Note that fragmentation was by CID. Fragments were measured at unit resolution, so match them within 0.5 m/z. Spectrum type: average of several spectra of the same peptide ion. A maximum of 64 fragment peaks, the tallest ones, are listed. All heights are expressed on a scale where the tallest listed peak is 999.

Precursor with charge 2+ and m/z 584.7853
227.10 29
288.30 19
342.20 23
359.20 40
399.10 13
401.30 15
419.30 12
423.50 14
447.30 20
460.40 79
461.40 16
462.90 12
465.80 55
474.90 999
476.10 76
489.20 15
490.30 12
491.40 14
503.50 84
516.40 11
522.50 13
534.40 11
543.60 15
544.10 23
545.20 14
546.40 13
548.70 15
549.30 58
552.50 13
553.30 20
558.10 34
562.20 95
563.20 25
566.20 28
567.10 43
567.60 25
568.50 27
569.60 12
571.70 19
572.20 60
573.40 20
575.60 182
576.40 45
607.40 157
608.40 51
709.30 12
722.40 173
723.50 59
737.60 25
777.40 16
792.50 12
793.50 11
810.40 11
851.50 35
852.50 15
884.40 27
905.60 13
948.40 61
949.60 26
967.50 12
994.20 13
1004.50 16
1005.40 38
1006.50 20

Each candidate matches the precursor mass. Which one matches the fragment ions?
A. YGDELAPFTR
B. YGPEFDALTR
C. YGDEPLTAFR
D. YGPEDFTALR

D = YGPEDFTALR. A count of matched b and y ions gives 6 for A, 12 for B, 7 for C and 15 for D.

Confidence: confident, 99%
Fragment ions: 342.20 y3-NH3; 359.20 y3; 460.40 y4; 461.40 y4 iso1; 474.90 y8^2; 503.50 y9^2; 544.10 b5-H2O; 562.20 b5; 563.20 b5 iso1; 575.60 prec-H2O^2; 607.40 y5; 608.40 y5 iso1; 722.40 y6; 723.50 y6 iso1; 851.50 y7; 852.50 y7 iso1; 948.40 y8; 949.60 y8 iso1; 1005.40 y9; 1006.50 y9 iso1